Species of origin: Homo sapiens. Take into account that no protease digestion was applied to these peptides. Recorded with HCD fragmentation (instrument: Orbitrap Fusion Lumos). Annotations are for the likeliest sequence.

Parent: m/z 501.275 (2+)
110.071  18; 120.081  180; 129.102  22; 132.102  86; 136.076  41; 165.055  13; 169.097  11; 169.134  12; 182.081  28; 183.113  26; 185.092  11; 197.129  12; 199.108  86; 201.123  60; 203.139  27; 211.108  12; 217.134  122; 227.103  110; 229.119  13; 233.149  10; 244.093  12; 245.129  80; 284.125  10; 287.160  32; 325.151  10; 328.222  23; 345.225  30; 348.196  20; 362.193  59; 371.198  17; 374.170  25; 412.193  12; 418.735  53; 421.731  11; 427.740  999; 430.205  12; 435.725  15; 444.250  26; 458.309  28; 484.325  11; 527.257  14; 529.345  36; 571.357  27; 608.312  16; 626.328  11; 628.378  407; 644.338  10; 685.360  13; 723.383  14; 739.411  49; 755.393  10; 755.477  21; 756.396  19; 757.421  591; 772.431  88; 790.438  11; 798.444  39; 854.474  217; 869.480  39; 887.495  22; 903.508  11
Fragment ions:
m/z 132.102: y1
m/z 328.222: y3
m/z 484.325: y4
m/z 571.357: y5
m/z 628.378: y6
m/z 757.421: y7
m/z 854.474: y8
m/z 427.740: y8++
m/z 245.129: b2
m/z 374.170: b3
m/z 435.725: b8++
m/z 739.411: y7-H2O
m/z 418.735: y8-H2O++
m/z 217.134: a2
m/z 169.134: internal PV-CO
m/z 197.129: internal PV
m/z 199.108: internal PE-CO
m/z 227.103: internal PE
m/z 284.125: internal PEG
m/z 430.205: internal EGSR
m/z 527.257: internal PEGSR
m/z 120.081: imm. F
Best match: FPEGSRPVL, 99%
PTMs: none
Molecular formula: C46H72N12O13
Backbone bonds with an ion: 7 of 8
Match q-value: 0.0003
Source protein: UDP-glucuronosyltransferase 3A1 (UGT3A1, Q6NUS8)
Protein positions: 229-237
Residues the ladder does not order: P7-V8